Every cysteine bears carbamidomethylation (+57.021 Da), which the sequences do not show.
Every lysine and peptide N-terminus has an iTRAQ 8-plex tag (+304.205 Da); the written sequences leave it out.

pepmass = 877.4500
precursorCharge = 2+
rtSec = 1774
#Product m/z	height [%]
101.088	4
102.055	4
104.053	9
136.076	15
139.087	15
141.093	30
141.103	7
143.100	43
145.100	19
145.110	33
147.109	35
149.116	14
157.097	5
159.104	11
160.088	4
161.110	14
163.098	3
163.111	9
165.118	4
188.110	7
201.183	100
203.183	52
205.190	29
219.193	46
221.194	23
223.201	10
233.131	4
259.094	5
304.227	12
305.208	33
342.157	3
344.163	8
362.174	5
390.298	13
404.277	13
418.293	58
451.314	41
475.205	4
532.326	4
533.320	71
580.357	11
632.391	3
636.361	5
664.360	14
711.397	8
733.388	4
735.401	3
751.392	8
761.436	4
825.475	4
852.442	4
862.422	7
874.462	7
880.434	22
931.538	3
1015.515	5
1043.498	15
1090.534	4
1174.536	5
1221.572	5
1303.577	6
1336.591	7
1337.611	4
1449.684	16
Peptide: IDMSEYMEK
Match confidence: 99%
Mods: only the fixed ones
Elemental formula: C62[13C]14H124N16[15N]2O24S2
Error: -1.9 ppm
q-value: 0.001
Residues whose order the peaks leave open: none
Fragment assignments:
102.055: imm(E)
104.053: imm(M)
136.076: imm(Y)
305.208: whole tag
390.298: a1
418.293: b1
451.314: y1
533.320: b2
580.357: y2
636.361: a3
664.360: b3
711.397: y3
733.388: b4-H2O
751.392: b4
852.442: a5
862.422: b5-H2O
874.462: y4
880.434: b5
1043.498: b6
1090.534: y6
1174.536: b7
1221.572: y7
1303.577: b8
1336.591: y8

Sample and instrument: The sample was taken from Microcystis aeruginosa. Conditions of this sample: strain: FACHB-905; material: cells; medium: BG-11 with varied phosphorus; time: 7 days; mixed conditions: phosphorus 5.4 mg/L (2 replicates), 0.054 mg/L (3 replicates), 0 mg/L (3 replicates); fraction: SCX fraction 6. The proteins were cleaved with trypsin. Fragmentation by HCD; spectra measured on Q Exactive HF.